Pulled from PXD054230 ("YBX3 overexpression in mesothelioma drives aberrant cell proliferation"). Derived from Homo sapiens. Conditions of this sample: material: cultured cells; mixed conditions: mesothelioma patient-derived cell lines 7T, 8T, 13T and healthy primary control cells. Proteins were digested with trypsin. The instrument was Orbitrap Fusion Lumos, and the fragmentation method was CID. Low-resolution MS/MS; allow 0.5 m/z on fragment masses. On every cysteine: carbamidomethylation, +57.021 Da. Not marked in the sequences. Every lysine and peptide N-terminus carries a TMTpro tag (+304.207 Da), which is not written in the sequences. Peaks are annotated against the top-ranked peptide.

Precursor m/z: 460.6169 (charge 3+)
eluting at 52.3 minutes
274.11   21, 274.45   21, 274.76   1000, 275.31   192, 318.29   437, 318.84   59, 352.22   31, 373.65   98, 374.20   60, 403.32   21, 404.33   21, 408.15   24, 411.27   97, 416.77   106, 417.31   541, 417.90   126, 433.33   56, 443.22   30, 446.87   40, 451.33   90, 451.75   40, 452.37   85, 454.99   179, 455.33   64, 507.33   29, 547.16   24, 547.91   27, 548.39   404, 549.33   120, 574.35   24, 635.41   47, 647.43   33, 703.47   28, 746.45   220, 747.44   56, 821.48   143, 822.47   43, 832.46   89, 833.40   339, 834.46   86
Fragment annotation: 451.33 = y1 +K | 635.41 = y3 +PS | 318.29 = y3^2 | 833.40 = y5 +TP | 417.31 = y5^2 | 547.16 = b2 +LE | 373.65 = b4^2 +TP | 433.33 = y1-H2O | 454.99 = precursor-H2O^3 | 834.46 = y5 M+1
Rank 1: LETPPSK
Confidence: 30%
Not ruled out: LETPSPK - 15%; LSPTEPK - 10%; other - 45%
Observed mass: 1378.829 Da